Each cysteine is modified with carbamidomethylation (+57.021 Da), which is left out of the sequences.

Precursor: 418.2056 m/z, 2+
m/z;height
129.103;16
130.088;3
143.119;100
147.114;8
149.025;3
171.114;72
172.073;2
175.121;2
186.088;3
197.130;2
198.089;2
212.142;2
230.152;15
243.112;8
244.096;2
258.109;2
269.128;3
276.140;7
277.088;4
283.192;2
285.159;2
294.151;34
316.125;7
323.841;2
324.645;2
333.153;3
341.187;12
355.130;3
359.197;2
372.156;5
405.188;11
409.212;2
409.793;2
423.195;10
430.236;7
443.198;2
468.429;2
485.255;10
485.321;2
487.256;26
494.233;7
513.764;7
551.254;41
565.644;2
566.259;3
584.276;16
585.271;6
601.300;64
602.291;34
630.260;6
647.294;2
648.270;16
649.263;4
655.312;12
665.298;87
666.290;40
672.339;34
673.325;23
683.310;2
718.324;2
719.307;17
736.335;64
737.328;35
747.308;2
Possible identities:
1. VANGAEM[Oxidation]K - firm, 99%
Chemical formula: C33H58N10O13S
Theoretical neutral mass: 834.3906 Da
Precursor error: +7.3 ppm
Bond coverage: 7 of 7
Protein: Retroviral-like aspartic protease 1 (ASPRV1, Q53RT3)
Location: 245-252
Fragment annotation:
a2 143.119
y6 665.298
b2 171.114
y6-CH4SO 601.300
y7 736.335
y5 551.254
y2 294.151
y7-CH4SO 672.339
y5-CH4SO 487.256
y7-NH3 719.307
y1-H2O 129.103
y6-NH3 648.270
y2-CH4SO 230.152
y3-H2O 405.188
y3 423.195
y1 147.114
internal ANG 243.112
y2-H2O 276.140
y4 494.233
y4-CH4SO 430.236
internal NGAE 372.156
internal EM[Oxidation] 277.088
internal AN 186.088
y6²⁺ 333.153
y1-NH3 130.088
b3 285.159
internal NG 172.073
y3-CH4SO 359.197
y7-H2O 718.324
internal GAE 258.109

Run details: The sample material stems from Homo sapiens. The protease here was trypsin. These are HCD spectra.